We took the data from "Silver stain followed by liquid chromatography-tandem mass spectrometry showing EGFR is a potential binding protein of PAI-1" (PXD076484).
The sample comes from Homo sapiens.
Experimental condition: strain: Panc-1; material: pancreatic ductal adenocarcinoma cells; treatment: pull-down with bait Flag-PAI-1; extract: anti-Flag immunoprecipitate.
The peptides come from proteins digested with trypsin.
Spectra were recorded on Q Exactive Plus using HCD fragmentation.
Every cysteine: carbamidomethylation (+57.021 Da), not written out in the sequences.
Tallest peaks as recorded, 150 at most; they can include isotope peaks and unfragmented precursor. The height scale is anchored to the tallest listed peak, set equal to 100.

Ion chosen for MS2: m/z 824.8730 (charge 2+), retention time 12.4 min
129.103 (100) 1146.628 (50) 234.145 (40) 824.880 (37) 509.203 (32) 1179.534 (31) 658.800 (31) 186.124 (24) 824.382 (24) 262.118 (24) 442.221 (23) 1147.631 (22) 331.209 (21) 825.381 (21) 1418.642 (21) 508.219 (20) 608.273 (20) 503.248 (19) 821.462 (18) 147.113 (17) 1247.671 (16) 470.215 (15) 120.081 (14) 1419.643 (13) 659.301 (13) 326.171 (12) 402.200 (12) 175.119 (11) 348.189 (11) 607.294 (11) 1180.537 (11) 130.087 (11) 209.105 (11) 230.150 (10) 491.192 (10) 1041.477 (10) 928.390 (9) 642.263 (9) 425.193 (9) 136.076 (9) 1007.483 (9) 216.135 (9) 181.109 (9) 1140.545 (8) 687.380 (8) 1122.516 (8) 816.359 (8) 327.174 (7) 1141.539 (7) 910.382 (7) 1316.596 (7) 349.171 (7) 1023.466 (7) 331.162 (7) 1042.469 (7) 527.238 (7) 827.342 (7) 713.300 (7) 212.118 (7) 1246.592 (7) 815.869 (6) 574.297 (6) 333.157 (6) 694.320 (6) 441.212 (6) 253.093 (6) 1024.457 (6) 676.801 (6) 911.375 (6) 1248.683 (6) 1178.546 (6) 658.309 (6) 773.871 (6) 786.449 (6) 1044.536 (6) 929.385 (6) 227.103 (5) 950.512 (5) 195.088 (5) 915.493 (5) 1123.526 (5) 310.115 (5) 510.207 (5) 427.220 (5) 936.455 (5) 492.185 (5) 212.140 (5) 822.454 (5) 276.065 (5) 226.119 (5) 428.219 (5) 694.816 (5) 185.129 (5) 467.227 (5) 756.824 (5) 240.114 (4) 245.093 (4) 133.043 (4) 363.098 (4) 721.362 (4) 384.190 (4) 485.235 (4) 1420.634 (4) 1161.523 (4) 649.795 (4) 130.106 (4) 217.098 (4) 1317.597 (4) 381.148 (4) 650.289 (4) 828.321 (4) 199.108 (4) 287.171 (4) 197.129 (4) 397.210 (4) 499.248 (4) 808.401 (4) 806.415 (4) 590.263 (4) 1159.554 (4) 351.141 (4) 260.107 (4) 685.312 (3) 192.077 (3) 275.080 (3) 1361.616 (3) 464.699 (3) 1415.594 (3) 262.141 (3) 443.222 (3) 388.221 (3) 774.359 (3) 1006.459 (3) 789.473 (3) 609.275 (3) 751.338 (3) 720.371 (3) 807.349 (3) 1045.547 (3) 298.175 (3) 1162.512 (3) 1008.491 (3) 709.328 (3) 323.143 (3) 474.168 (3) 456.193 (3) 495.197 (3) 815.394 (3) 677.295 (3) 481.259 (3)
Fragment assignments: 147.113 y1, 234.145 y2, 349.171 y3, 509.203 y4, 608.273 y5, 721.362 y6, 936.455 y8, 1007.483 y9, 1122.516 y10, 1179.534 y11, 590.263 y11++, 1316.596 y12, 658.800 y12++, 694.320 y13++, 751.338 y14++, 262.118 b2, 333.157 b3, 470.215 b4, 527.238 b5, 642.263 b6, 713.300 b7, 827.342 b8, 928.390 b9, 464.699 b9++, 1041.477 b10, 1140.545 b11, 1415.594 b13, 129.103 y1-H2O, 130.087 y1-NH3, 216.135 y2-H2O, 331.162 y3-H2O, 491.192 y4-H2O, 1161.523 y11-H2O, 1162.512 y11-NH3, 649.795 y12-H2O++, 685.312 y13-H2O++, 245.093 b2-NH3, 910.382 b9-H2O, 456.193 b9-NH3++, 1023.466 b10-H2O, 442.221 a4, 815.869 parent-H2O++, 816.359 parent-NH3++, 181.109 internal AH-CO, 195.088 internal HG, 209.105 internal AH, 260.107 internal VC, 276.065 internal CN[Deamidated], 310.115 internal HGD, 363.098 internal CN[Deamidated]S, 120.081 immonium F, 133.043 immonium C(cam), 130.106 y1-H2O iso1, 443.222 a4 iso1, 510.207 y4 iso1, 609.275 y5 iso1, 659.301 y12++ iso1, 694.816 y13++ iso1, 929.385 b9 iso1, 1008.491 y9 iso1, 1123.526 y10 iso1, 1141.539 b11 iso1, 1180.537 y11 iso1, 1317.597 y12 iso1
Proposed sequence: FNAHGDANTIVCN[Deamidated]SK
Estimated probability: 99%
Runners-up: none found
Modified residues: deamidation on N13; Calculated mass: 1647.7311 Da; Intensity explained: 50%; Bond coverage: 14 of 14; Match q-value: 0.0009; From protein: Galectin-1 (LGALS1, P09382); Protein's organism: Homo sapiens; Residues the ladder does not order: none